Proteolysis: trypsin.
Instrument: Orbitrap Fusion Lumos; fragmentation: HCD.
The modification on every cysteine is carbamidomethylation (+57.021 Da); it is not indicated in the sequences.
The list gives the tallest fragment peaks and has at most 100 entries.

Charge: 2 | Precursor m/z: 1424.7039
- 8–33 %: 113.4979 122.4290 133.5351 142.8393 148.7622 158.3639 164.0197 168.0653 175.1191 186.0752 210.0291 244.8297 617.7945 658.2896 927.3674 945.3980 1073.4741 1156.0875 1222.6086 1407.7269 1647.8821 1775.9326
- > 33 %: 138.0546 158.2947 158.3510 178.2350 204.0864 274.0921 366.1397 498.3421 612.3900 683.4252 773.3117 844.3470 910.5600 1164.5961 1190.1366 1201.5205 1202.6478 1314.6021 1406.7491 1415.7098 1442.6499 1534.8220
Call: IYEDHDATQQLQGFYEQVANPLLR (99%)
Formula: C127H190N34O41; Theoretical neutral mass: 2847.3828 Da; Precursor error: +3.7 ppm; Bonds covered: 15 of 23; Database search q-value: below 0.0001
Peak identities:
- 175.1191: y1
- 498.3421: y4
- 612.3900: y5
- 683.4252: y6
- 910.5600: y8
- 1202.6478: y10
- 1406.7491: y12
- 1534.8220: y13
- 1647.8821: y14
- 1775.9326: y15
- 1164.5961: y20++
- 658.2896: b5
- 773.3117: b6
- 844.3470: b7
- 945.3980: b8
- 1073.4741: b9
- 1201.5205: b10
- 1314.6021: b11
- 1442.6499: b12
- 1156.0875: y20-NH3++
- 927.3674: b8-H2O
- 1415.7098: parent-H2O++